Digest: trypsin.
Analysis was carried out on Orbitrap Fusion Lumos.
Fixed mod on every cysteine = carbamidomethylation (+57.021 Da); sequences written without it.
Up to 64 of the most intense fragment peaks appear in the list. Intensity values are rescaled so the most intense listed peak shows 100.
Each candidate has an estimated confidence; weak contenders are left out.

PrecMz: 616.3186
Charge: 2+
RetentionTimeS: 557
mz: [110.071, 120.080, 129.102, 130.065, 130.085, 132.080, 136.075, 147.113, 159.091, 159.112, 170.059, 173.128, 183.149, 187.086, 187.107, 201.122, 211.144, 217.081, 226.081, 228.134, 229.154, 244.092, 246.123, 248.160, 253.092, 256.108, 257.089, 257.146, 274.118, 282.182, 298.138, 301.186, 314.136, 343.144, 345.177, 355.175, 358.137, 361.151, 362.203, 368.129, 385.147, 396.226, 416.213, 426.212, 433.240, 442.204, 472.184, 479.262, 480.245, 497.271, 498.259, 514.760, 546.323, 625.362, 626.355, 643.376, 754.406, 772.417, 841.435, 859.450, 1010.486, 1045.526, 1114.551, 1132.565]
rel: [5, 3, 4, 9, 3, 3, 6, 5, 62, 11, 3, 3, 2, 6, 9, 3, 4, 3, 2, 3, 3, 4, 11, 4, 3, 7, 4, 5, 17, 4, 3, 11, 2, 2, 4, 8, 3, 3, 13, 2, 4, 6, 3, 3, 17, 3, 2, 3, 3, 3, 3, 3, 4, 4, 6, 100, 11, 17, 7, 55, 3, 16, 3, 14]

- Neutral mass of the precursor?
  From (m/z − 1.00728) × 2 we get 1230.623 Da.

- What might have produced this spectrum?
  VSWSEPLANTK
How sure: firm

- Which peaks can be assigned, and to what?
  {"y1-H2O": 129.102, "y1-NH3": 130.085, "y1": 147.113, "imm W": 159.091, "a2": 159.112, "internal PL-CO": 183.149, "b2": 187.107, "internal PL": 211.144, "internal SE": 217.081, "internal SW-CO": 246.123, "y2": 248.160, "internal SW-H2O": 256.108, "internal SW": 274.118, "internal PLA": 282.182, "internal SEP": 314.136, "y3-NH3": 345.177, "b3-H2O": 355.175, "internal SWS": 361.151, "y3": 362.203, "internal PLAN": 396.226, "y4-NH3": 416.213, "y4": 433.240, "b4-H2O": 442.204, "internal PLANT": 497.271, "y9-NH3^2+": 514.760, "y5": 546.323, "y6-H2O": 625.362, "y6-NH3": 626.355, "y6": 643.376, "y7-H2O": 754.406, "y7": 772.417, "y8-H2O": 841.435, "y8": 859.450, "y9": 1045.526, "y10-H2O": 1114.551, "y10": 1132.565}

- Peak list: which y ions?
  y1, y2, y3, y4, y5, y6, y7, y8, y9 and y10.

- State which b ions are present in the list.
  b2.

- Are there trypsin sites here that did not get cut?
  Missed sites: 0.